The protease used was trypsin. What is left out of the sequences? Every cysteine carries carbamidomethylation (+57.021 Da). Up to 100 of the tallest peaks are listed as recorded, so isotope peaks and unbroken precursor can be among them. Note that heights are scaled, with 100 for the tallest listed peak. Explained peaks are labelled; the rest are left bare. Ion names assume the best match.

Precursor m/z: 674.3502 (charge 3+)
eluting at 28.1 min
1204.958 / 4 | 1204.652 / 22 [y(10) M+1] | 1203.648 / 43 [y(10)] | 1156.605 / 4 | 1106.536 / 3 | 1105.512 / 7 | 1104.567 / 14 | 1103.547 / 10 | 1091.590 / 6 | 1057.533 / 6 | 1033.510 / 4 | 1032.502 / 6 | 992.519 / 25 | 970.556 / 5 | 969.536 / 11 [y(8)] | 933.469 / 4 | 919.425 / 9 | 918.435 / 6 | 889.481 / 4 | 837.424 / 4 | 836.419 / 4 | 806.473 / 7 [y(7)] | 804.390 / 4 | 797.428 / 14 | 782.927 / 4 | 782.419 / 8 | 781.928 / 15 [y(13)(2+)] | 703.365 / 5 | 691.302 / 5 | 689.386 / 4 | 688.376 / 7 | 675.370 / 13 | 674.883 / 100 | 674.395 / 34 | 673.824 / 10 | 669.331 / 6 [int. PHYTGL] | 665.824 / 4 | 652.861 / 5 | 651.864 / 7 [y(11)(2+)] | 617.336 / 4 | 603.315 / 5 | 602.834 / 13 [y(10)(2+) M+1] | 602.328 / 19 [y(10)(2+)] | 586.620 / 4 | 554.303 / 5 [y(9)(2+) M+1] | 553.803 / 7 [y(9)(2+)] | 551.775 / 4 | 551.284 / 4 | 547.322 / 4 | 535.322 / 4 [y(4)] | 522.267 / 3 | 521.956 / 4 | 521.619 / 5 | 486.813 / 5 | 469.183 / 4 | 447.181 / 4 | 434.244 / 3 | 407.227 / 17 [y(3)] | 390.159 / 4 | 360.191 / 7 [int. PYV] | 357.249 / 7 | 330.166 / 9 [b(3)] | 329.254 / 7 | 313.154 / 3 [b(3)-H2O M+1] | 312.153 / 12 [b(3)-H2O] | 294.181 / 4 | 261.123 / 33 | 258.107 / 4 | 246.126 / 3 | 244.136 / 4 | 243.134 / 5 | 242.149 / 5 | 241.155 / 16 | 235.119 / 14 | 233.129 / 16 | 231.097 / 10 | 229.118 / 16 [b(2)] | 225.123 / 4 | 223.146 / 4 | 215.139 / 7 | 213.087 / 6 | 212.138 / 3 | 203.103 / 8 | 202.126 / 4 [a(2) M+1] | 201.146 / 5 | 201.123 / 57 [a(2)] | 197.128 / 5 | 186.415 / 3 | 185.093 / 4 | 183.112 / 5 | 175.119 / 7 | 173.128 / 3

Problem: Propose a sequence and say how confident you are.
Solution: {"DLTEPYVPHYTGLKPYK": "secure"}